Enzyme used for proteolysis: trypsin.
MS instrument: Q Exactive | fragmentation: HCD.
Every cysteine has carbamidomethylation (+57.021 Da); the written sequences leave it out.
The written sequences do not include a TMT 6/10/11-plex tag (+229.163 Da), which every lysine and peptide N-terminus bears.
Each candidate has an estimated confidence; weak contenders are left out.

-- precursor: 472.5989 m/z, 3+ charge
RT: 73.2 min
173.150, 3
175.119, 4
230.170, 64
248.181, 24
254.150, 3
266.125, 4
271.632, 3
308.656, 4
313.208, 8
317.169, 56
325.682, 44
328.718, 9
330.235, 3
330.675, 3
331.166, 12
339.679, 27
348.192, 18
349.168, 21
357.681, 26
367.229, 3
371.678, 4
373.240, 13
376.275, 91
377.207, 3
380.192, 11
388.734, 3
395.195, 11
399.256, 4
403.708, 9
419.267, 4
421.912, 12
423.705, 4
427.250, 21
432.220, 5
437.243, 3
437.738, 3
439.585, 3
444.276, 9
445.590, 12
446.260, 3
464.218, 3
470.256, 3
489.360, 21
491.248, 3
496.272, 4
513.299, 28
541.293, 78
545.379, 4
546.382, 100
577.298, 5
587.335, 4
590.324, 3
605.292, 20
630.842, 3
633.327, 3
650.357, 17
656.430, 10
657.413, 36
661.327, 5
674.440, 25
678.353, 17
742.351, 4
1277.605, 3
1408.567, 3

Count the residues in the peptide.
It has 8 residues.

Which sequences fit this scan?
1) M[+15.9949]NNHQGIK | 99%

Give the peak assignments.
376.275 (y1) | 489.360 (y2) | 546.382 (y3) | 674.440 (y4) | 377.207 (b1) | 491.248 (b2) | 605.292 (b3) | 742.351 (b4) | 371.678 (b4++) | 464.218 (b6++) | 656.430 (y4-H2O) | 657.413 (y4-NH3) | 427.250 (b2-CH4SO) | 541.293 (b3-CH4SO) | 678.353 (b4-CH4SO) | 577.298 (a3) | 230.170 (cleaved tag)

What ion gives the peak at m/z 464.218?
That peak, m/z 464.218, is b6++: the first 6 residues (MNNHQG), charge 2+.

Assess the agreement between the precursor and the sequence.
That is an error of -0.6 ppm, since the calculated m/z is 472.5992.

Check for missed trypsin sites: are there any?
Missed sites: 0.